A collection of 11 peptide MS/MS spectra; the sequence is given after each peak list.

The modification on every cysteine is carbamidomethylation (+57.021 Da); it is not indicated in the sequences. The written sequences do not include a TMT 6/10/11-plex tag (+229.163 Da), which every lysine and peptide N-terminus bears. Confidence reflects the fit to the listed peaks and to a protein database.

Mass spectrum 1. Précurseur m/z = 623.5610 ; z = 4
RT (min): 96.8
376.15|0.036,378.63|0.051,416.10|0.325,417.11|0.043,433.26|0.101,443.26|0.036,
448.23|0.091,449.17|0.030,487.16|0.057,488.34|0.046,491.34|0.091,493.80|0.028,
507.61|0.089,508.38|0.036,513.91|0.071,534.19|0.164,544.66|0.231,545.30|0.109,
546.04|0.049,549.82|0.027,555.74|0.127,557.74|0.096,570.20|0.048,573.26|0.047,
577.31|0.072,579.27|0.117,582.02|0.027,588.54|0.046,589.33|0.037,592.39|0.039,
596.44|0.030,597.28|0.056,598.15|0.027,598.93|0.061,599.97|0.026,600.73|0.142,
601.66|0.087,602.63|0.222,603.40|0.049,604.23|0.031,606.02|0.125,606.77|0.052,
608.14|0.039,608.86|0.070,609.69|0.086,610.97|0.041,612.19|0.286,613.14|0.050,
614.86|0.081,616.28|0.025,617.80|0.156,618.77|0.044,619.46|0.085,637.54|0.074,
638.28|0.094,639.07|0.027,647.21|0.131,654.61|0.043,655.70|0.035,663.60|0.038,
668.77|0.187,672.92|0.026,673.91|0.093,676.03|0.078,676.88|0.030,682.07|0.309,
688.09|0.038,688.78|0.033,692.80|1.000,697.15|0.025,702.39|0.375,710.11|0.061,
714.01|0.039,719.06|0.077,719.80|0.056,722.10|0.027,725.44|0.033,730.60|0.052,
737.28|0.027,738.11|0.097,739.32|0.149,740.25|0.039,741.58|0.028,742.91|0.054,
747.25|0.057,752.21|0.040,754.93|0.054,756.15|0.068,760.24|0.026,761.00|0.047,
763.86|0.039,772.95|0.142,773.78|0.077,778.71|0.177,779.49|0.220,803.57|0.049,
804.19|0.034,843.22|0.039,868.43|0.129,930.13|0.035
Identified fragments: y17+++ 692.80; b10++ 702.39; b2 416.10; b16+++ 682.07; y9++ 544.66; y12++ or b5-NH3 739.32; y14++ or b6-NH3 868.43; b11++ 738.11; b9++ 638.28; y11++ 673.91; y3 448.23; y10++ 609.69; y4 577.31; b2 iso1 417.11; y3 iso1 449.17
Match: ADALREEMEEAANRVEICR
Reliability: 99%
Modified residues: only the fixed ones
Theoretical neutral mass: 2490.2158 Da
Order not shown by the fragments: A1-D2, A3-M8, A12-V15, I17-R19

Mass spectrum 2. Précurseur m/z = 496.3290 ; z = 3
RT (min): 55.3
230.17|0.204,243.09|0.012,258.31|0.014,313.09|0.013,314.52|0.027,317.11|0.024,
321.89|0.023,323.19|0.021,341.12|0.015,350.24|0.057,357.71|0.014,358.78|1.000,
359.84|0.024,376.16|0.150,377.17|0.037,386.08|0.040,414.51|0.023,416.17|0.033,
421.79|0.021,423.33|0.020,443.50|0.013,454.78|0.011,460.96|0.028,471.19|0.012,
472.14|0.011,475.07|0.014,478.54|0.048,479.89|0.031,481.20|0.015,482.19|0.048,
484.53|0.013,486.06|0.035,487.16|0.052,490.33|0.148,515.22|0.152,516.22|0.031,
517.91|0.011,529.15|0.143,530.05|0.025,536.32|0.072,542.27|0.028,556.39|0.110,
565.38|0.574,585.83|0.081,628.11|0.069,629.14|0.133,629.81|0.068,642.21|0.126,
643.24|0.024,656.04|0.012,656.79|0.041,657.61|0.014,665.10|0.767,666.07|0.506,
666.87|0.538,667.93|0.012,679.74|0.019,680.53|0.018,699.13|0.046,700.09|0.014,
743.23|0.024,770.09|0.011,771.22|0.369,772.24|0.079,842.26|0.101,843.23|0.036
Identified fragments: y4++ 358.78; b5 771.22; y2-NH3 515.22; y1 376.16; p-H2O+++ 490.33; b3 529.15; b4 642.21; b8++ 556.39; b6 842.26; y8++ 585.83; b5 iso1 772.24; y7++ 536.32; b5++ 386.08; b6 iso1 843.23; b2 416.17; y6++ 479.89; y2-NH3 iso1 516.22; b3 iso1 530.05; b4 iso1 643.24; b1 317.11; y5++ 423.33
Match: SVLLEAIRK
Reliability: 99%
Modified residues: only the fixed ones
Theoretical neutral mass: 1485.9648 Da
Order not shown by the fragments: I7-R8

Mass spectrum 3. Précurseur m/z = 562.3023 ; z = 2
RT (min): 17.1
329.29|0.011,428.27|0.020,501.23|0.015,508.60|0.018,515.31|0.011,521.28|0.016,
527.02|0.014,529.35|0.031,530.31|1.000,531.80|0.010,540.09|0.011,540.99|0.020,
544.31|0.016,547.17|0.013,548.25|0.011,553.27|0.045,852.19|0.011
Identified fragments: p-H2O++ 553.27
Match: STLSM[Oxidation]SPR
Reliability: 90%
Modified residues: oxidation on M5
Theoretical neutral mass: 1122.5906 Da
Order not shown by the fragments: S1-R8

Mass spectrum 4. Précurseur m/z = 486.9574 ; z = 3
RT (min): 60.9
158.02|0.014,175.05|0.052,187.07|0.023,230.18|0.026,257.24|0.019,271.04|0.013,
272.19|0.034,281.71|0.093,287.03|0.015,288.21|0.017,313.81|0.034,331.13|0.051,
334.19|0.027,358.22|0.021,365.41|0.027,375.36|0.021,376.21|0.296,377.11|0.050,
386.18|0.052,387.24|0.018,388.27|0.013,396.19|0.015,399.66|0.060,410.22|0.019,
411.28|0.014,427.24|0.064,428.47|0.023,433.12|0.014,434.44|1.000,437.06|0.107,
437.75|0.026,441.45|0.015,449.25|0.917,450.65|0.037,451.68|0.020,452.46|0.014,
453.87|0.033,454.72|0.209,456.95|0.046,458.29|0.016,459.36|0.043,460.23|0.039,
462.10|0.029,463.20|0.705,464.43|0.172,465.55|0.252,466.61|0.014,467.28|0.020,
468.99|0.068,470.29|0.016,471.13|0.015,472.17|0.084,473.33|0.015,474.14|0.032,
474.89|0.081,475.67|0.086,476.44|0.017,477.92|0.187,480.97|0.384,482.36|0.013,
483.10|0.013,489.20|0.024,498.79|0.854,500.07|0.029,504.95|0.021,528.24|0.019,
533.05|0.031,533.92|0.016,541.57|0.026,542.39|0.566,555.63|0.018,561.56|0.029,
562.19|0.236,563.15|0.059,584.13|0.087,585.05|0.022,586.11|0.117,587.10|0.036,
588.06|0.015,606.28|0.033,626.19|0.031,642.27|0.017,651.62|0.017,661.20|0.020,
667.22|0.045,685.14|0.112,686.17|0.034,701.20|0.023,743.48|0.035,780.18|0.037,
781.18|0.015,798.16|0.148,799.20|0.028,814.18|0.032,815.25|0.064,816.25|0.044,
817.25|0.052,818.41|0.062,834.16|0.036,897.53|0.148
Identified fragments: b6++ 449.25; b7++ 498.79; y2 463.20; b8++ 542.39; p-H2O+++ 480.97; y1 376.21; y3 562.19; b5 798.16; b6 897.53; b3 586.11; y6++ 437.06; y3++ 281.71; y3 iso1 563.15; y1 iso1 377.11; b3 iso1 587.10; b5 iso1 799.20
Match: EVQPDVVSK
Reliability: 99%
Modified residues: only the fixed ones
Theoretical neutral mass: 1457.8495 Da
Order not shown by the fragments: E1-Q3, P4-D5

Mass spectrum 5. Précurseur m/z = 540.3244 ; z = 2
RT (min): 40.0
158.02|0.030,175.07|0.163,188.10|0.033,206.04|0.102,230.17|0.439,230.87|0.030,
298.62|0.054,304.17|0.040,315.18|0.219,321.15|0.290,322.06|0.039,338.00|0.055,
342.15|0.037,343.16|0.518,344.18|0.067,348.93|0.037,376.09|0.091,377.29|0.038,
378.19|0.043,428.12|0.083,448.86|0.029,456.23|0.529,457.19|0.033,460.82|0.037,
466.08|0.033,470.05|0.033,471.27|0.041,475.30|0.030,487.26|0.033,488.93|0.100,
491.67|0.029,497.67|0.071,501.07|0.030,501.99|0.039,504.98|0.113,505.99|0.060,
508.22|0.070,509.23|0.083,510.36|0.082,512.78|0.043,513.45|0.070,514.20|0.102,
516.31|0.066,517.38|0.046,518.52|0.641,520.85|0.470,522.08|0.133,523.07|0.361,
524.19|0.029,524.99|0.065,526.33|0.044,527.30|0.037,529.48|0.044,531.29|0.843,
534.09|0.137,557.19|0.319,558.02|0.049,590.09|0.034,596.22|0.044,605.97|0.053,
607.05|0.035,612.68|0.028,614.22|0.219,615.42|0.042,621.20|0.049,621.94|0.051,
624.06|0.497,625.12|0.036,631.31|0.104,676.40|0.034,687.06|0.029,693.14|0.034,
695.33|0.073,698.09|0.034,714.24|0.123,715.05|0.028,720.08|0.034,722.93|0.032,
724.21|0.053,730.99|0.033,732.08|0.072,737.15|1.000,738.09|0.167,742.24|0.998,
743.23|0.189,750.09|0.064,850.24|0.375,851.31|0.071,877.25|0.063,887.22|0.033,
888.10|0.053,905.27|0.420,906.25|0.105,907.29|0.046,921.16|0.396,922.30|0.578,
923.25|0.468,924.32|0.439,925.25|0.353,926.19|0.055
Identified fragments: y6 737.15; b5 742.24; p-H2O++ 531.29; b2 456.23; b1 343.16; y5 624.06; b6 905.27; y4 523.07; b3 557.19; a1 315.18; b4 614.22; b5 iso1 743.23; y6 iso1 738.09; y1 175.07; a5 714.24; b6 iso1 906.25; a2 428.12; y2 338.00; b5-H2O 724.21; b3 iso1 558.02; b4-H2O 596.22; y5 iso1 625.12; b2 iso1 457.19; y3 466.08; y4 iso1 524.19
Match: LLTGQYR
Reliability: 99%
Modified residues: only the fixed ones
Theoretical neutral mass: 1078.6338 Da
Order not shown by the fragments: none

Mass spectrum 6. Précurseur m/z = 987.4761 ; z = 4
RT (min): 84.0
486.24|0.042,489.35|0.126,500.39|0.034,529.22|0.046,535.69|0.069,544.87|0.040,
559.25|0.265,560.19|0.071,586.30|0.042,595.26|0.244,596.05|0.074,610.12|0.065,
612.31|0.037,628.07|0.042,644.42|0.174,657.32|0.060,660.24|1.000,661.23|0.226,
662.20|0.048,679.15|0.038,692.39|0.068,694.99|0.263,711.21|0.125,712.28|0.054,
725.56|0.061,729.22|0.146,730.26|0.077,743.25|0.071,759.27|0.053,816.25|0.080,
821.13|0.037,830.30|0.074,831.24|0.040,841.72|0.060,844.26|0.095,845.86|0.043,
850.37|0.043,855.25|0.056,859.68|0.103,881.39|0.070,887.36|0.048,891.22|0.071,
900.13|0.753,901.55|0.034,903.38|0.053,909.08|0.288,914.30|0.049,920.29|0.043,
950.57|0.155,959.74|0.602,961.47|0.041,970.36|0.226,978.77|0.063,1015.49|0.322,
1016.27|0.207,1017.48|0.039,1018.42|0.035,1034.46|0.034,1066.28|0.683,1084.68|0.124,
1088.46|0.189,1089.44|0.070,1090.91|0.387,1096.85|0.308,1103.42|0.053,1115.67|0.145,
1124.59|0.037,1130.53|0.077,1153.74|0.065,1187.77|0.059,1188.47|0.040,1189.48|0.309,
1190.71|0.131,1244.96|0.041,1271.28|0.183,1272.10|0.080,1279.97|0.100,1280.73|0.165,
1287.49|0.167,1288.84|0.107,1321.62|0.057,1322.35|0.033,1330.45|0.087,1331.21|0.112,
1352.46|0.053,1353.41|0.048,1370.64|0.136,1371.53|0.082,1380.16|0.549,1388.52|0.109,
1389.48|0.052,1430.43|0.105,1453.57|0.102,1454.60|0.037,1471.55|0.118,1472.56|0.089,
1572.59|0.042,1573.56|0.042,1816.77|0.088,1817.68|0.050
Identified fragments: y6 660.24; y22++ 1066.28; y21++ 1015.49; b11 1189.48; b18++ 909.08; y5 559.25; y14++ 694.99; b11++ 595.26; y6 iso1 661.23; b10 1088.46; b26-H2O++ 1271.28; y13++ 644.42; y13 1287.49; y23++ 1115.67; b3 489.35; y28++ 1331.21; y14 1388.52; y30++ 1430.43; b26++ 1279.97; b18 1816.77; b10 iso1 1089.44; b5 657.32; y7 759.27; y9 903.38; y14 iso1 1389.48; b18 iso1 1817.68; b4 586.30; y26++ 1244.96; b21-H2O++ 1034.46
Match: SATPATDGSATPATDGSVTPATDGSITPATDGSVTPATDR
Reliability: 99%
Modified residues: only the fixed ones
Theoretical neutral mass: 3945.8766 Da
Order not shown by the fragments: S1-T3, T6-A10, A13-T14, D15-S17, P20-I26, P28-D31, G32-S33, P36-R40

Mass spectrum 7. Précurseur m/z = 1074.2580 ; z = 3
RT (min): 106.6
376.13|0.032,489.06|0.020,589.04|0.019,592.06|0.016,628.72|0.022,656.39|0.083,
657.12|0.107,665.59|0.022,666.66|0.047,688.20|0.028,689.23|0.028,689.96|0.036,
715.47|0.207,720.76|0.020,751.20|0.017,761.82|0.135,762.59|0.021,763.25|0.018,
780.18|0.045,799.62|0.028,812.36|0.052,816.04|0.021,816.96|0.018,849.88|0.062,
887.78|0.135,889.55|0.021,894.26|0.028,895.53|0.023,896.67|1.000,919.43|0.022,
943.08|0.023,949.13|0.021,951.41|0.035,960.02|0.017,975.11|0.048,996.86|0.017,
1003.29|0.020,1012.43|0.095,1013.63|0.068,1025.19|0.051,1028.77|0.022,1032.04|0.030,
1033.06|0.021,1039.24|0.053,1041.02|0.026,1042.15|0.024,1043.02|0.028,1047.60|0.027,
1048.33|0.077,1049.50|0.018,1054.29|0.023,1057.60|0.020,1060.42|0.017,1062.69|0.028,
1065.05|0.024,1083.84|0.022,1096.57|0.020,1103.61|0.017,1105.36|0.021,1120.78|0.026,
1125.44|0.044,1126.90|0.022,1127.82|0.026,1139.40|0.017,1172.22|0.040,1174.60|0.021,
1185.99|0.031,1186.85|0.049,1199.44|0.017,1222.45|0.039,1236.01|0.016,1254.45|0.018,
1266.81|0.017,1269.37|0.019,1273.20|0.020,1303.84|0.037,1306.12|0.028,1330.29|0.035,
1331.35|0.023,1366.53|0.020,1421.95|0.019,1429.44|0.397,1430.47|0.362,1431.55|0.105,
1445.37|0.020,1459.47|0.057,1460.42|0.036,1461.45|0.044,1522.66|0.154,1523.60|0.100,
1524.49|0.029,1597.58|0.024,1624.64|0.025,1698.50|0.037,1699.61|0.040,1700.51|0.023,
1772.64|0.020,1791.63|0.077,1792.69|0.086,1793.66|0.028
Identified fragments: y15++ 896.67; b11 1429.44; b11 iso1 1430.47; b11++ 715.47; y12 1522.66; y12++ 761.82; y15-NH3++ or y15-H2O++ 887.78; y12 iso1 1523.60; y7 1012.43; b18++ 1048.33; y7 iso1 1013.63; b14++ 849.88; y13++ 812.36; y8 1125.44; y1 376.13; b6 894.26; b13 1597.58; b24++ 1366.53
Match: TFITSDFMTGVPATPGNEIPVEVVLK
Reliability: 99%
Modified residues: only the fixed ones
Theoretical neutral mass: 3219.7507 Da
Order not shown by the fragments: T1-D6, F7-V11, P12-A13, P15-E18, P20-V24

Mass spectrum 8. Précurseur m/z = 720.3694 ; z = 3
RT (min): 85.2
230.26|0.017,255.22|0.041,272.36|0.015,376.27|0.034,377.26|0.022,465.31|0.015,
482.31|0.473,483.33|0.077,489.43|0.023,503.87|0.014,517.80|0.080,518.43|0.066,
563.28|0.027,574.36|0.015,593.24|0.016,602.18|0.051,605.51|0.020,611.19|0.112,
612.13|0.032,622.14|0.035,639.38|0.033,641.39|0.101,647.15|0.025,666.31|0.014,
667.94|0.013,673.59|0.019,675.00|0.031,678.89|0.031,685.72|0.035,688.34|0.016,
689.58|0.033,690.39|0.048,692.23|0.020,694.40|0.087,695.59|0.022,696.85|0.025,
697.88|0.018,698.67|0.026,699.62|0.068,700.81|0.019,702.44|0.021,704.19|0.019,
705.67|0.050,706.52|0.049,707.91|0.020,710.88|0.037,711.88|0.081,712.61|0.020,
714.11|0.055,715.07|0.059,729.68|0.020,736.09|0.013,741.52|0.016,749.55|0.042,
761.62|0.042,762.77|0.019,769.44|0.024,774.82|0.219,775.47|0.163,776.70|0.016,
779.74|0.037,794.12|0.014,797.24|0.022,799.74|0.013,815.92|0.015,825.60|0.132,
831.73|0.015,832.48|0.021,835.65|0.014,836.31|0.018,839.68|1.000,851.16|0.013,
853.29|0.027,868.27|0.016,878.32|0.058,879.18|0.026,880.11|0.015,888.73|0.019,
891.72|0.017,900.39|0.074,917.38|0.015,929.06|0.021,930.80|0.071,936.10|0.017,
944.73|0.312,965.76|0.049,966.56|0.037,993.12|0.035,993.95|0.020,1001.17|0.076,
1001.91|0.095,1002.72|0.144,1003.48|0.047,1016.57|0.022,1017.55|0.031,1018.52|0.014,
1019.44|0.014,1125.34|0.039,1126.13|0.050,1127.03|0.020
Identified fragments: b12++ 839.68; y4 482.31; b14++ 944.73; b11++ 774.82; y5 611.19; y11++ 641.39; y4 iso1 483.33; b5 878.32; b3 602.18; y10 1125.34; y5 iso1 612.13; y10++ 563.28; b5 iso1 879.18; y7 797.24
Match: MQLFERPCAGEEPLPR
Reliability: 99%
Modified residues: only the fixed ones
Theoretical neutral mass: 2158.0866 Da
Order not shown by the fragments: M1-L3, F4-E5, P7-A9, G10-E11, P13-L14, P15-R16

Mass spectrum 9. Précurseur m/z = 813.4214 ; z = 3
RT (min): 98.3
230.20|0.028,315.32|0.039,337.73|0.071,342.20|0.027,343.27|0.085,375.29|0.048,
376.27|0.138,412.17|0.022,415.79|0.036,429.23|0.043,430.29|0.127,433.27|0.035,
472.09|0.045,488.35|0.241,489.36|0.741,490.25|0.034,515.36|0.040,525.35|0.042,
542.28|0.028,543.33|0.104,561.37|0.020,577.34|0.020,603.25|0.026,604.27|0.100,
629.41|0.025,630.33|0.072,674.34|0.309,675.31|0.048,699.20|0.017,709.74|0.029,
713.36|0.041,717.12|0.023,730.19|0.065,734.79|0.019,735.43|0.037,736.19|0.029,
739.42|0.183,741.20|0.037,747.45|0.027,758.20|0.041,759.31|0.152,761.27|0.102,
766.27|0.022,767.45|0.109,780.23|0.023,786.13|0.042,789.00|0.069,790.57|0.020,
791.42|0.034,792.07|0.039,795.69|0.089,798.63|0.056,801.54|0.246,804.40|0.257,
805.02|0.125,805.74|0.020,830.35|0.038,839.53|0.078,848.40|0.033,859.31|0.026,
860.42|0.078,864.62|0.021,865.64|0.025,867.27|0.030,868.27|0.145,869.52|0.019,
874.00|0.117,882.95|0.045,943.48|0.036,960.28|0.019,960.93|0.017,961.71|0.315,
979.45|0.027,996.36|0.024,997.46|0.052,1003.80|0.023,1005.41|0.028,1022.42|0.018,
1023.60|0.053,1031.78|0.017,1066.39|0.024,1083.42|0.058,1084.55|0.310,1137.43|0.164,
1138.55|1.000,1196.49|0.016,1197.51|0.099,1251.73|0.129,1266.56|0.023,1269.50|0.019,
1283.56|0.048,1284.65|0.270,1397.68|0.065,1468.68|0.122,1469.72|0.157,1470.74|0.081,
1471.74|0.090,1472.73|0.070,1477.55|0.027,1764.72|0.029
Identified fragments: b7 961.71; y5 674.34; y14++ 739.42; y1 376.27; b2 430.29; b16-H2O++ 874.00; b3-H2O 543.33; y6 or b5 761.27; y15++ or b14++ 795.69; b4-H2O 630.33; y5++ 337.73; y5 iso1 675.31; b16++ 882.95; b7-H2O 943.48; y2 433.27; b16 1764.72; y14 1477.55; b2-H2O 412.17; y4 577.34; b3 561.37
Match: TVMSLSLPSDGTGDSSPGSGK
Reliability: 90%
Modified residues: only the fixed ones
Theoretical neutral mass: 2437.2412 Da
Order not shown by the fragments: T1-V2, S4-L7, P8-S16, G18-S19

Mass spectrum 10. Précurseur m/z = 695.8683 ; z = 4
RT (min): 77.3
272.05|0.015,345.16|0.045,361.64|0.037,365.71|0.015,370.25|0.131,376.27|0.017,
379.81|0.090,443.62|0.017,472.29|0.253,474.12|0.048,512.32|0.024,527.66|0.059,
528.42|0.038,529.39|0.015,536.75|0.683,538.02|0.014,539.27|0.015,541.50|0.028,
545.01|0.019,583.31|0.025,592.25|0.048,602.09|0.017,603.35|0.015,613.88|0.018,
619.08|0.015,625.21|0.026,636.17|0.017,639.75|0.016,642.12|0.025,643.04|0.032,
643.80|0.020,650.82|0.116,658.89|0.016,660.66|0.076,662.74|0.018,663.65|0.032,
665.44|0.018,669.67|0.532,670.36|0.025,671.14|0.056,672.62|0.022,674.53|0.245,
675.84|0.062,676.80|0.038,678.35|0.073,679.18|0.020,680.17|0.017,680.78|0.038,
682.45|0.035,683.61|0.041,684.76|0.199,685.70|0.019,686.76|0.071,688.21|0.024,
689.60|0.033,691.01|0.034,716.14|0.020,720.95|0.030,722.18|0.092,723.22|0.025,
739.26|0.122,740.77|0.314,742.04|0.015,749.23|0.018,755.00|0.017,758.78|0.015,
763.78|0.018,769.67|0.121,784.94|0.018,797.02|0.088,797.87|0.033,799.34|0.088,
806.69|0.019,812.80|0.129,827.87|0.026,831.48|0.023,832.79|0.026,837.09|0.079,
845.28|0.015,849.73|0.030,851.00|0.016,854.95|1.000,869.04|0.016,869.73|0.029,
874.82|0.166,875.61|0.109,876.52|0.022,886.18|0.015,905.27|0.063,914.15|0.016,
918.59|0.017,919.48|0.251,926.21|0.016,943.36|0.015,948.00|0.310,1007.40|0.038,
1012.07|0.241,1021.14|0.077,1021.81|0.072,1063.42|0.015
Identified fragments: b14++ 854.95; y9++ 536.75; b12++ 740.77; b16++ 948.00; y8++ 472.29; b15++ 919.48; y18++ 1012.07; y6++ 370.25; y22+++ 812.80; y6 739.26; y11++ 650.82; b5++ 379.81; y14++ 799.34; b2 474.12; b1 345.16; y4-NH3 512.32
Match: DEAGRPVQTPAEIDEGFPLTRPR
Reliability: 99%
Modified residues: only the fixed ones
Theoretical neutral mass: 2779.4456 Da
Order not shown by the fragments: A3-R5, P6-T9, P10-E12, I13-D14, P18-R23

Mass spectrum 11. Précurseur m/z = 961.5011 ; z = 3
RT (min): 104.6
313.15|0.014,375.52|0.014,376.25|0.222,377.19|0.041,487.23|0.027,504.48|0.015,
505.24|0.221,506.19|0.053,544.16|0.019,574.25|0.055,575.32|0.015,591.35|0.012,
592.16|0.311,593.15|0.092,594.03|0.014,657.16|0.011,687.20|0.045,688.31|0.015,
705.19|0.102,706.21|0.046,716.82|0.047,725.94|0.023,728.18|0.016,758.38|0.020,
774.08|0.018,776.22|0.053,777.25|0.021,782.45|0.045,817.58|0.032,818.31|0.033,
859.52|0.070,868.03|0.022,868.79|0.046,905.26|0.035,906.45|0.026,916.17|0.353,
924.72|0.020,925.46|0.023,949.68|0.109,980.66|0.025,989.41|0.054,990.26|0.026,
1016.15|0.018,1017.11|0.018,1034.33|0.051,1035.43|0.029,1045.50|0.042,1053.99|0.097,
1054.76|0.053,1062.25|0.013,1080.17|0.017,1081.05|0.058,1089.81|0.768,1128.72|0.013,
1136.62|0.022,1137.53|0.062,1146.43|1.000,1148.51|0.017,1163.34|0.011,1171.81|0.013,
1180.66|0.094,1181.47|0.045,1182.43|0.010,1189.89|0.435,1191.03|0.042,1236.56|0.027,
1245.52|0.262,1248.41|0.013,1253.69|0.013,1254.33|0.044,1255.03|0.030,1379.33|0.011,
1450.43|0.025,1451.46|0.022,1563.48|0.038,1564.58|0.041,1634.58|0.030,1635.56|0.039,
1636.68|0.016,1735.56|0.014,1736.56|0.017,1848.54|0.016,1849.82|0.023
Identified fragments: b20++ or b9-NH3 1146.43; b19++ 1089.81; b21++ 1189.89; b16-H2O++ 916.17; y3 592.16; b22-H2O++ or b22-NH3++ 1245.52; y1 376.25; y2 505.24; y4 705.19; b18++ 1053.99; b21-H2O++ 1180.66; y3 iso1 593.15; b17++ 989.41; y5 776.22; y2 iso1 506.19; y7 1034.33; y4 iso1 706.21; y4-H2O 687.20; b13++ 782.45; y1 iso1 377.19; b13 iso1 1564.58; b13 1563.48; y6 905.26; b14 1634.58; y7 iso1 1035.43; y2-H2O 487.23; b12 1450.43; b12++ 725.94; b12 iso1 1451.46; y5 iso1 777.25; y4-H2O iso1 688.31
Match: SLQTDSSNTDTALATLEEALSEK
Reliability: 99%
Modified residues: only the fixed ones
Theoretical neutral mass: 2881.4810 Da
Order not shown by the fragments: S1-A12, T15-L16

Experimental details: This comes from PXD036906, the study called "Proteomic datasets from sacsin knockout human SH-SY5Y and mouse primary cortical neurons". Biological source: Mus musculus. Proteins were proteolysed with trypsin. The data were collected using CID fragmentation. Fragments were measured at unit resolution, so match them within 0.5 m/z.